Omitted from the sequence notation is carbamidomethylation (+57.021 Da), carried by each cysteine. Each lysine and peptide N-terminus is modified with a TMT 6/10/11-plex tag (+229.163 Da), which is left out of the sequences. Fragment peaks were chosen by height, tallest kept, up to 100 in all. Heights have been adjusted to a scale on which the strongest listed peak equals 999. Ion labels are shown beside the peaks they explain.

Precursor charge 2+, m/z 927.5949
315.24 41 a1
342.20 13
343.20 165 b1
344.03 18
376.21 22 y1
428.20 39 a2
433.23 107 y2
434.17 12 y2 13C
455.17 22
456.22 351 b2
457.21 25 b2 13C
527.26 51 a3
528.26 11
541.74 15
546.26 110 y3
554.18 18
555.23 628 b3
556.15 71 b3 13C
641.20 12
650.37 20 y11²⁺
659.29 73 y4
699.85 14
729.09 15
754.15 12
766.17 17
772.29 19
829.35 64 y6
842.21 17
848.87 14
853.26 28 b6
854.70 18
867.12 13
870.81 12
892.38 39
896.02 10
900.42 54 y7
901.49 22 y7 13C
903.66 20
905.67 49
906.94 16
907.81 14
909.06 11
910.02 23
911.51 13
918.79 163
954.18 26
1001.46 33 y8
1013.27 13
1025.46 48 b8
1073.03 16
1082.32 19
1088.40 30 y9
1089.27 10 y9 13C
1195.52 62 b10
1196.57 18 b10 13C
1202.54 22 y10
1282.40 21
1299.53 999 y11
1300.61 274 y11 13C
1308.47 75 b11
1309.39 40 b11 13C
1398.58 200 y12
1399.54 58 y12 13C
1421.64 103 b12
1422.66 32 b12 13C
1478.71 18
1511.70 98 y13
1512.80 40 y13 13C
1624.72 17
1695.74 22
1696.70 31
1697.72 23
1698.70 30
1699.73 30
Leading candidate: LIVPNSTAGLIIGK (prob. 0.50) / IIVPNSTAGLIIGK (prob. 0.50)

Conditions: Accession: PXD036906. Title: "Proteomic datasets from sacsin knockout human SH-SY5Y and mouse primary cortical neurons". Biological source: Mus musculus. Proteolytic enzyme: trypsin. Fragmentation | CID. MS2 resolution: low (0.5 m/z tolerance).